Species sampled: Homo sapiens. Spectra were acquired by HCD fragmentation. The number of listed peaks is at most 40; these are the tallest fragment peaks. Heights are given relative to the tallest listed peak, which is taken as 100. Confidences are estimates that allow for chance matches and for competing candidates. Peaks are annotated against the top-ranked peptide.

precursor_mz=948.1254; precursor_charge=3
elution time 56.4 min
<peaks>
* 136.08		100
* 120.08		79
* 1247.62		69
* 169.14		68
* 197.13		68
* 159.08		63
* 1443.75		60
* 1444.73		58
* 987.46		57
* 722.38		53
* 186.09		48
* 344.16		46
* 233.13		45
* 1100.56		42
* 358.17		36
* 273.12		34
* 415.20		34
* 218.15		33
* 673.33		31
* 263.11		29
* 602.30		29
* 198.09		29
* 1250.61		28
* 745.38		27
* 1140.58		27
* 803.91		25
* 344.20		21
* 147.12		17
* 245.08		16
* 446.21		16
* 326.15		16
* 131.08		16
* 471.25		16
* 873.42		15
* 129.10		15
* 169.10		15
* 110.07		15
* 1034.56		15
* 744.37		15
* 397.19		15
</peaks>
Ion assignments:
147.12 → y_1 +K
602.30 → y_4 +YYE
673.33 → y_5 +A
744.37 → y_6 +A
873.42 → y_7 +E
987.46 → y_8 +N
1100.56 → y_9 +I
1247.62 → y_10 +F
1443.75 → y_12 +PV
722.38 → y_12++
803.91 → y_13++ +Y
245.08 → b_2 +ED
358.17 → b_3 +L
471.25 → b_4 +L
129.10 → y_1-H2O
344.20 → int. PVF
120.08 → immonium F
136.08 → immonium Y
Suggested sequence: EDLLYEGESTVYPVFINEAAYYEK [strong, 90%]
Mods: none | Molecular formula: C132H188N26O44 | Monoisotopic mass: 2841.3273 Da | Error: +9.5 ppm | Share of listed intensity explained: 48% | Species: Homo sapiens | Residues whose order the peaks leave open: E1-D2, Y5-V11, P13-V14, Y21-E23